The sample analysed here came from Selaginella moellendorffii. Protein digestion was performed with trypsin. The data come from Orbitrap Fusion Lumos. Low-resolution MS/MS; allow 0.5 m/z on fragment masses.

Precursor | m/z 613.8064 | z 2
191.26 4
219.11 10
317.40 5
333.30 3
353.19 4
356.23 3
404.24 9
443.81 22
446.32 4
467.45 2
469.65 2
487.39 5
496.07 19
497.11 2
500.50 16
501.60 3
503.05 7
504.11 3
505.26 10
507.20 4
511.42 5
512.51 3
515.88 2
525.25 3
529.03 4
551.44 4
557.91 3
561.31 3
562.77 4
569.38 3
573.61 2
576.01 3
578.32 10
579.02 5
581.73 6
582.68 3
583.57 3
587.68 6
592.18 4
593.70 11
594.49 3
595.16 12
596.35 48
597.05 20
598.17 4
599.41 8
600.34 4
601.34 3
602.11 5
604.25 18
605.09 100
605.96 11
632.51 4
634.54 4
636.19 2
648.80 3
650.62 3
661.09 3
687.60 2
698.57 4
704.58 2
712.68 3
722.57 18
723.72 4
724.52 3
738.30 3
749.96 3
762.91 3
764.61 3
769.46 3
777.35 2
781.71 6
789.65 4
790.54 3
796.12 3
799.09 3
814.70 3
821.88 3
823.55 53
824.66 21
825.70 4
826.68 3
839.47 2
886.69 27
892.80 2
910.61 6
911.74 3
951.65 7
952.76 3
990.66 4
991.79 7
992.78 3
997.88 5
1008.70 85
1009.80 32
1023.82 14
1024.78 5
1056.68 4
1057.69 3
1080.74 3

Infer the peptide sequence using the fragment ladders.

Charge 2+ and m/z 613.8064 put the neutral mass of the precursor at 1225.598 Da.

y ions, from the C-terminus, starting at water plus a proton (19.018):
y ion 317.40: +298.38 = a stretch of undetermined residues
y ion 446.32: +128.92 = E
y ion 593.70: +147.38 = F
y ion 722.57: +128.87 = E
y ion 823.55: +100.98 = T
y ion 951.65: +128.10 = K/Q
y ion 1008.70: +57.05 = G
Between the last y ion and the whole peptide (MH+): 217.91 = a gap that fits A + F, or A + M(+15.99), or C + D, or M + S (order open)

b ions: N-terminus first, starting mass one proton (1.007):
b2 219.11: +218.10 = a gap that fits A + F, or A + M(+15.99), or C + D, or M + S (order open)
b4 404.24: +185.13 = a gap that fits A + N, or G + K/Q (order open)
b5 505.26: +101.02 = T
b6 634.54: +129.28 = E
b8 910.61: +276.07 = a gap that fits E + F, or E + M(+15.99), or L/I + Y (order open)
b9 1023.82: +113.21 = L/I
b10 1080.74: +56.92 = G
Step from the final b ion to the whole peptide (MH+ - H2O): 127.85 = K/Q

Sequence with mass gaps: [gap 218.10]G(K/Q)TEFELG(K/Q). L is written for L/I.

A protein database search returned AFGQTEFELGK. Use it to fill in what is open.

218.10 = AF (calculated 218.106)
Whole peptide: calculated 1225.598 Da, measured 1225.598.

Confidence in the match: firm, 99%
Annotated peaks: 605.09 (precursor-H2O++), 1008.70 (y9), 823.55 (y7), 1009.80 (y9 isotope), 824.66 (y7 isotope), 496.07 (y9-H2O++), 722.57 (y6), 1023.82 (b9), 593.70 (y5), 578.32 (y10++), 505.26 (b5), 219.11 (b2), 404.24 (b4), 951.65 (y8), 910.61 (b8), 317.40 (y3), 487.39 (b5-H2O), 1024.78 (b9 isotope), 634.54 (b6), 990.66 (y9-H2O), 191.26 (a2), 723.72 (y6 isotope), 446.32 (y4), 911.74 (b8 isotope), 952.76 (y8 isotope), 1080.74 (b10), 704.58 (y6-H2O)